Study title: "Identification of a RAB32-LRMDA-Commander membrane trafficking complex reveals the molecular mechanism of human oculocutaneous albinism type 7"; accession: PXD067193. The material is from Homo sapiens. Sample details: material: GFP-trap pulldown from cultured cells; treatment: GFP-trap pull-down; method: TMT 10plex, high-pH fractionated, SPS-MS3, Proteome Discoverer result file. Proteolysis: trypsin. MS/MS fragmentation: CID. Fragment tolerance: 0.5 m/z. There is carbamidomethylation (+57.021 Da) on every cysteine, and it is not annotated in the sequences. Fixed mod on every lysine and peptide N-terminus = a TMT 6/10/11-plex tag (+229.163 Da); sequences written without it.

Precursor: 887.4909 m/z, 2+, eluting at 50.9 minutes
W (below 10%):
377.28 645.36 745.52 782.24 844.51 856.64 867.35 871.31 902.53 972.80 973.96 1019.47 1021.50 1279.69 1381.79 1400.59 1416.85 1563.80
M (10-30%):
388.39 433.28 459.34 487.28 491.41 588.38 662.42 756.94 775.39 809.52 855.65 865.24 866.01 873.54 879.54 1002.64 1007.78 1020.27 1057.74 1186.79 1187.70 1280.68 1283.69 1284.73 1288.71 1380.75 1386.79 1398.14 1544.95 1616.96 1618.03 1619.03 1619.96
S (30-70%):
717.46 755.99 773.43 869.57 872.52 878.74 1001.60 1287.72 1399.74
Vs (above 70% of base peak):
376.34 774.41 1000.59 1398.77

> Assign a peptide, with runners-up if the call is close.
* GTVTGQVQGPEDK, confident, 99%

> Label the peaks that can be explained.
b12 1398.77 | y5 774.41 | b8 1000.59 | y1 376.34 | y7 1001.60 | b6 773.43 | b7 872.52 | prec-H2O(2+) 878.74 | b12 13C 1399.74 | y10 1287.72 | y4 717.46 | y9 1186.79 | b9 1057.74 | b11 1283.69 | y2 491.41 | b3 487.28 | y10 13C 1288.71 | b4 588.38 | b11 13C 1284.73 | b7 13C 873.54 | y5 13C 775.39 | b2 388.39 | y7 13C 1002.64 | y11 1386.79 | b12-H2O 1380.75 | a3 459.34 | y9 13C 1187.70 | b12-H2O 13C 1381.79 | a7 844.51 | b5 645.36 | a6 745.52 | y6 902.53 | y1 13C 377.28

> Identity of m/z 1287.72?
The peak at m/z 1287.72 belongs to y10, i.e. the last 10 residues (TGQVQGPEDK), charge 1+.

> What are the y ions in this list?
y1, y2, y4, y5, y6, y7, y9, y10 and y11.

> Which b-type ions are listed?
b2, b3, b4, b5, b6, b7, b8, b9, b11 and b12.